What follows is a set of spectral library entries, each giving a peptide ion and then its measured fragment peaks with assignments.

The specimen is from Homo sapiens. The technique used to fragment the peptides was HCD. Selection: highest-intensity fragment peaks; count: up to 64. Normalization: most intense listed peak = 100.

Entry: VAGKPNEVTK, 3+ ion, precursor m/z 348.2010
- peak 110.0720 / 2
- peak 129.1024 / 80 y1-H2O
- peak 130.0865 / 2 y1-NH3
- peak 133.0615 / 4
- peak 136.0761 / 1
- peak 141.1026 / 2
- peak 143.1179 / 100 a2
- peak 147.1136 / 7 y1
- peak 149.0233 / 2
- peak 167.1177 / 1
- peak 169.0974 / 4
- peak 171.1128 / 15 b2
- peak 186.1235 / 29
- peak 186.1364 / 2
- peak 187.1293 / 1
- peak 208.0722 / 1
- peak 209.1045 / 1
- peak 212.1039 / 3
- peak 213.0871 / 2
- peak 225.0981 / 29
- peak 230.1137 / 22
- peak 230.1517 / 2 y2-H2O
- peak 245.9829 / 11
- peak 248.1602 / 4 y2
- peak 256.0018 / 2
- peak 257.1601 / 2 internal AGK
- peak 263.9934 / 8
- peak 274.0148 / 3
- peak 278.1255 / 7
- peak 284.0096 / 30
- peak 296.1353 / 71
- peak 301.1514 / 14
- peak 303.1397 / 2
- peak 306.9920 / 4
- peak 307.9767 / 2
- peak 313.0255 / 8
- peak 319.6664 / 3
- peak 330.1584 / 4
- peak 336.2048 / 2
- peak 339.4016 / 2
- peak 341.1462 / 11 internal PNE
- peak 343.1609 / 2 internal NEV
- peak 344.1869 / 3 y6(2+)
- peak 361.1890 / 2
- peak 395.2072 / 2
- peak 408.2357 / 10 y7(2+)
- peak 412.2267 / 2
- peak 422.2036 / 2
- peak 436.7472 / 7 y8(2+)
- peak 438.2466 / 2
- peak 440.2155 / 9 internal PNEV
- peak 458.2633 / 2 y4-H2O
- peak 466.2420 / 9
- peak 472.2644 / 40 y9(2+)
- peak 490.2019 / 2
- peak 508.2148 / 20
- peak 525.2424 / 34
- peak 541.2625 / 2 internal PNEVT
- peak 590.3148 / 2 y5
- peak 597.2996 / 2
- peak 668.3752 / 2 a7
- peak 669.3458 / 2
- peak 687.3663 / 99 y6
- peak 696.3758 / 6 b7
How sure: confident

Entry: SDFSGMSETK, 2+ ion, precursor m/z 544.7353
- peak 101.0720 / 2
- peak 102.0560 / 5 E immonium
- peak 103.0552 / 2
- peak 104.0538 / 3 M immonium
- peak 110.0723 / 17
- peak 112.0878 / 1
- peak 115.0512 / 5
- peak 116.0716 / 12
- peak 120.0817 / 100 F immonium
- peak 129.1031 / 16 y1-H2O
- peak 130.0871 / 10 y1-NH3
- peak 131.0824 / 5
- peak 136.0765 / 14
- peak 147.0774 / 2
- peak 147.1135 / 16 y1
- peak 157.0617 / 21
- peak 157.1347 / 2
- peak 159.0775 / 2
- peak 167.0937 / 2
- peak 173.1298 / 4
- peak 175.0723 / 20 a2
- peak 175.1199 / 8
- peak 187.1451 / 8
- peak 193.9817 / 6
- peak 197.1298 / 3
- peak 201.1255 / 1
- peak 203.0674 / 25 b2
- peak 207.1140 / 8 internal FS-CO
- peak 215.1402 / 5
- peak 217.0831 / 3 internal SE
- peak 230.1515 / 3 y2-H2O
- peak 235.1089 / 13 internal FS
- peak 248.1618 / 15 y2
- peak 249.0999 / 1
- peak 258.1465 / 3
- peak 260.1981 / 2
- peak 265.1204 / 3
- peak 267.1109 / 2
- peak 269.1078 / 4
- peak 288.2047 / 1
- peak 304.1316 / 3
- peak 318.1302 / 2 internal SET
- peak 332.1260 / 2 b3-H2O
- peak 350.1364 / 5 b3
- peak 359.1944 / 2 y3-H2O
- peak 377.2059 / 3 y3
- peak 391.1637 / 2
- peak 443.7054 / 1 y8(2+)
- peak 446.2274 / 2 y4-H2O
- peak 464.2379 / 11 y4
- peak 595.2770 / 4 y5
- peak 595.3245 / 2
- peak 652.3006 / 37 y6
- peak 661.2937 / 7
- peak 721.3234 / 5 y7-H2O
- peak 739.3331 / 51 y7
- peak 749.3185 / 2
- peak 762.3428 / 11
- peak 779.3501 / 2
- peak 868.3949 / 3 y8-H2O
- peak 875.4269 / 6
- peak 886.4030 / 24 y8
- peak 976.4753 / 3
- peak 1001.4327 / 3 y9
How sure: confident

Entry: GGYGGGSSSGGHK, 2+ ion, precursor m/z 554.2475
- peak 102.0552 / 1
- peak 110.0716 / 7 H immonium
- peak 115.0507 / 1 b2
- peak 119.0497 / 2
- peak 129.1026 / 8 y1-H2O
- peak 130.0868 / 1 y1-NH3
- peak 136.0758 / 100 Y immonium
- peak 147.1131 / 4 y1
- peak 156.0762 / 1
- peak 185.1152 / 3
- peak 193.0974 / 8 internal GY-CO
- peak 195.0881 / 1 internal GH
- peak 210.0257 / 3
- peak 213.0671 / 1
- peak 221.0928 / 6 internal GY
- peak 227.1257 / 1
- peak 233.0919 / 3
- peak 260.1031 / 3 b3-H2O
- peak 266.1620 / 4 y2-H2O
- peak 278.1143 / 6 b3
- peak 284.1719 / 6 y2
- peak 290.1133 / 4
- peak 307.1390 / 4 a4
- peak 330.1604 / 1 y7(2+)
- peak 335.1344 / 3 b4
- peak 341.1913 / 3 y3
- peak 347.1328 / 2
- peak 364.1630 / 4
- peak 378.1772 / 1 y9-H2O(2+)
- peak 387.1818 / 3 y9(2+)
- peak 397.6787 / 1
- peak 398.2174 / 5 y4
- peak 406.6870 / 1 y10-H2O(2+)
- peak 415.6912 / 7 y10(2+)
- peak 421.1834 / 1
- peak 485.2503 / 6 y5
- peak 497.2246 / 4 y11(2+)
- peak 545.2413 / 3 parent-H2O(2+)
- peak 572.2822 / 9 y6
- peak 627.2479 / 2
- peak 641.2911 / 1
- peak 645.2576 / 2
- peak 656.2724 / 2
- peak 659.3125 / 7 y7
- peak 666.2621 / 1
- peak 684.2673 / 4
- peak 702.2828 / 4
- peak 716.3326 / 12 y8
- peak 755.3475 / 4 y9-H2O
- peak 773.3542 / 24 y9
- peak 812.3647 / 7 y10-H2O
- peak 830.3753 / 53 y10
- peak 993.4334 / 1 y11
How sure: confident

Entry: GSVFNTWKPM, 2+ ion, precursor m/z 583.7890
- peak 120.0817 / 28 F immonium
- peak 127.0509 / 3 b2-H2O
- peak 129.1032 / 22
- peak 132.0814 / 4
- peak 159.0926 / 25 W immonium
- peak 159.1139 / 3
- peak 170.0609 / 5
- peak 187.0882 / 3
- peak 198.1248 / 4
- peak 216.0988 / 6 internal NT
- peak 217.0987 / 3
- peak 219.1505 / 12
- peak 226.1200 / 47 b3-H2O
- peak 226.1538 / 6
- peak 244.1306 / 8 b3
- peak 245.0932 / 4
- peak 247.1126 / 100 y2
- peak 247.1416 / 4
- peak 256.0049 / 3
- peak 260.1405 / 6 internal TW-CO
- peak 262.1202 / 12 internal FN
- peak 270.1253 / 4 internal TW-H2O
- peak 270.1609 / 3
- peak 274.0160 / 3
- peak 284.0106 / 15
- peak 288.1360 / 15 internal TW
- peak 297.0316 / 3
- peak 298.1569 / 23
- peak 315.0418 / 14
- peak 315.1836 / 24 internal WK
- peak 328.1676 / 2
- peak 345.1581 / 6 internal FNT-H2O
- peak 356.1744 / 5
- peak 357.1589 / 3
- peak 363.1680 / 9 internal FNT
- peak 363.2055 / 3
- peak 371.1363 / 4
- peak 375.2086 / 19 y3
- peak 384.1685 / 11 internal NTW-H2O
- peak 385.1502 / 5
- peak 398.2216 / 9 internal TWK-H2O
- peak 402.1791 / 11 internal NTW
- peak 416.2330 / 4 internal TWK
- peak 471.9905 / 5
- peak 496.9973 / 3
- peak 503.2424 / 4
- peak 504.2289 / 5
- peak 512.2654 / 3
- peak 513.2503 / 4
- peak 521.2524 / 5
- peak 531.2386 / 9
- peak 549.2493 / 3 internal FNTW
- peak 561.2885 / 6 y4
- peak 571.2559 / 4
- peak 589.2660 / 3 b6-NH3
- peak 662.3376 / 6 y5
- peak 757.3378 / 3
- peak 758.3691 / 4 y6-H2O
- peak 759.3568 / 5 y6-NH3
- peak 774.3668 / 3 b7-H2O
- peak 775.3468 / 4 b7-NH3
- peak 776.3788 / 10 y6
- peak 906.4280 / 4 y7-NH3
- peak 923.4473 / 6 y7
How sure: confident

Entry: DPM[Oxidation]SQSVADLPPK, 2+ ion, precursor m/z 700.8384
- peak 147.1137 / 3 y1
- peak 181.0979 / 1
- peak 185.0928 / 8 a2
- peak 211.1451 / 2 internal LP
- peak 213.0877 / 5 b2
- peak 226.1554 / 3 y2-H2O
- peak 244.1666 / 18 y2
- peak 245.0962 / 7 internal PM[Oxidation]
- peak 278.1143 / 2
- peak 296.1245 / 5 b3-CH4SO
- peak 315.0410 / 3
- peak 323.2095 / 4 y3-H2O
- peak 325.0858 / 2
- peak 332.1282 / 2 a3
- peak 341.2196 / 100 y3
- peak 342.1126 / 4 b3-H2O
- peak 360.1231 / 9 b3
- peak 363.1349 / 2 internal M[Oxidation]SQ
- peak 429.1454 / 4 b4-H2O
- peak 442.1786 / 2
- peak 446.1721 / 2
- peak 447.1548 / 6 b4
- peak 454.3039 / 32 y4
- peak 460.1876 / 4 internal PM[Oxidation]SQ
- peak 464.1837 / 4
- peak 512.7842 / 2
- peak 557.2064 / 5 b5-H2O
- peak 562.8051 / 2 y11-CH4SO(2+)
- peak 569.3317 / 4 y5
- peak 575.2145 / 6 b5
- peak 585.7975 / 2 y11-H2O(2+)
- peak 594.8038 / 2 y11(2+)
- peak 611.3318 / 4 y12-CH4SO(2+)
- peak 634.3240 / 2 y12-H2O(2+)
- peak 640.3671 / 10 y6
- peak 643.3274 / 14 y12(2+)
- peak 644.2372 / 2 b6-H2O
- peak 651.3286 / 3
- peak 659.8354 / 3
- peak 662.2526 / 4 b6
- peak 668.8403 / 4 parent-CH4SO(2+)
- peak 674.8206 / 2
- peak 683.3337 / 3
- peak 691.8377 / 3 parent-H2O(2+)
- peak 739.4383 / 8 y7
- peak 743.3089 / 3 b7-H2O
- peak 761.3127 / 3 b7
- peak 768.3507 / 2 b8-CH4SO
- peak 826.4685 / 27 y8
- peak 832.3469 / 4 b8
- peak 883.3818 / 2 b9-CH4SO
- peak 937.5109 / 4 y9-NH3
- peak 938.5026 / 2
- peak 945.4308 / 2
- peak 947.3774 / 5 b9
- peak 954.5298 / 8 y9
- peak 1023.5518 / 3 y10-H2O
- peak 1024.5386 / 2 y10-NH3
- peak 1041.5612 / 25 y10
- peak 1042.5793 / 10
- peak 1043.4098 / 1
- peak 1060.4641 / 6 b10
- peak 1124.6060 / 4
- peak 1188.5936 / 4 y11
How sure: probable